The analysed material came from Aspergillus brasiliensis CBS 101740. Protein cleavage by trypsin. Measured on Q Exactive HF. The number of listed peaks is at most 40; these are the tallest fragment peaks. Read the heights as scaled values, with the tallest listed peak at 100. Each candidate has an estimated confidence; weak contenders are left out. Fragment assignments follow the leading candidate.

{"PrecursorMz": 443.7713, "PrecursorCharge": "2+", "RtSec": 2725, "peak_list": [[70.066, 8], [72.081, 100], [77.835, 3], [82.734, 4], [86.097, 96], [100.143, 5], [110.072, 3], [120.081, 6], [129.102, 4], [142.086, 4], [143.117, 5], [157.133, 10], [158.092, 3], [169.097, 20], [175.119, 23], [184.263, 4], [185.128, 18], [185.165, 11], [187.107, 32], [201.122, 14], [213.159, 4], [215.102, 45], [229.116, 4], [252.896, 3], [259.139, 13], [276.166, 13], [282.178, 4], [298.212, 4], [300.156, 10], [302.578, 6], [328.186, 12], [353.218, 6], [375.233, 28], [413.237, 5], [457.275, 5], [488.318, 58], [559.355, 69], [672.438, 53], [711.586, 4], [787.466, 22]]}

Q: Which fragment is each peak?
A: y1 = 175.119 | y2 = 276.166 | y3 = 375.233 | y4 = 488.318 | y5 = 559.355 | y6 = 672.438 | y7 = 787.466 | b2 = 215.102 | b3 = 328.186 | y1-NH3 = 158.092 | y2-NH3 = 259.139 | a2 = 187.107 | int LA-CO = 157.133 | int LA = 185.128 | int LV-CO = 185.165 | int VT = 201.122 | int LV = 213.159 | int DL = 229.116 | int LAL = 298.212 | int DLA = 300.156 | int DLAL = 413.237 | V immonium = 72.081 | L/I immonium = 86.097

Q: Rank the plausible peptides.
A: VDLALVTR (very strong)

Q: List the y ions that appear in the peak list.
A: y1, y2, y3, y4, y5, y6 and y7.

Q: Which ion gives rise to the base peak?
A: The identity of the m/z 72.081 peak is V immonium: the immonium ion of valine.